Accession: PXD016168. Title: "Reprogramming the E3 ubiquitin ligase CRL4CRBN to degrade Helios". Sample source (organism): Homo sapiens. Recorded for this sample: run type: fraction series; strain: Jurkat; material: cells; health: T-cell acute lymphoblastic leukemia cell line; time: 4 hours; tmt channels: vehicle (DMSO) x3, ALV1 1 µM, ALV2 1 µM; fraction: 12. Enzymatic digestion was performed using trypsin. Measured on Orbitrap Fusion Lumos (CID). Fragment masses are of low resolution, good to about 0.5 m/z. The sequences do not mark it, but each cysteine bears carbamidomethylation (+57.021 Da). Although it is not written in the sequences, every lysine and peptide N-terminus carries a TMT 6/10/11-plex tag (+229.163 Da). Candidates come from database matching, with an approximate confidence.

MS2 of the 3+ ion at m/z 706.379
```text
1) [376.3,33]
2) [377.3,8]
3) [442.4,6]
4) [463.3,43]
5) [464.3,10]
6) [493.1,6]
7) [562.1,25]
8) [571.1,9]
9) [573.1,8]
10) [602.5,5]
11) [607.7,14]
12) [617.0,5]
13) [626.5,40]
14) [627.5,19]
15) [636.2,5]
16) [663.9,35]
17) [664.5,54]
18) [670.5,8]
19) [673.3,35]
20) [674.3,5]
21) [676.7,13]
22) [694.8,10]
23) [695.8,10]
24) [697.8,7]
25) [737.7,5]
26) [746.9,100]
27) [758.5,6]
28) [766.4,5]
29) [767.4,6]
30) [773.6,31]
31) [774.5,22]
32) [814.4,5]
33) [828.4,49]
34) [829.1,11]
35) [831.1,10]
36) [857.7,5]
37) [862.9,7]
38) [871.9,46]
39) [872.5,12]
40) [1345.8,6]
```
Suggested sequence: LVCVGPECSLFYSK
Assignment confidence: 99%
Modifications: only the fixed ones
Calculated mass: 2116.1103 Da
Intensity explained: 67%
Bond coverage: 8 of 13
From protein: Cysteine-rich DPF motif domain-containing protein 1 (CDPF1, Q6NVV7)
Protein positions: 70-83
Organism: Homo sapiens
Observed mass: 2116.115 Da
Stretches of unproven order: L1-V2, V4-E7, S9-L10
Assignments:
```text
1) [376.3,33] (y1+)
2) [377.3,8] (y1+ M+1)
3) [442.4,6] (b2+)
4) [463.3,43] (y2+)
5) [464.3,10] (y2+ M+1)
6) [493.1,6] (b7++)
7) [562.1,25] (?)
8) [571.1,9] (?)
9) [573.1,8] (b8++)
10) [602.5,5] (b3+)
11) [607.7,14] (b9-H2O++)
12) [617.0,5] (?)
13) [626.5,40] (y3+)
14) [627.5,19] (y3+ M+1)
15) [636.2,5] (?)
16) [663.9,35] (b10-H2O++)
17) [664.5,54] (?)
18) [670.5,8] (?)
19) [673.3,35] (b10++)
20) [674.3,5] (?)
21) [676.7,13] (?)
22) [694.8,10] (?)
23) [695.8,10] (?)
24) [697.8,7] (?)
25) [737.7,5] (b11-H2O++)
26) [746.9,100] (b11++)
27) [758.5,6] (?)
28) [766.4,5] (?)
29) [767.4,6] (?)
30) [773.6,31] (y4+)
31) [774.5,22] (?)
32) [814.4,5] (?)
33) [828.4,49] (b12++)
34) [829.1,11] (?)
35) [831.1,10] (?)
36) [857.7,5] (?)
37) [862.9,7] (?)
38) [871.9,46] (b13++)
39) [872.5,12] (?)
40) [1345.8,6] (?)
```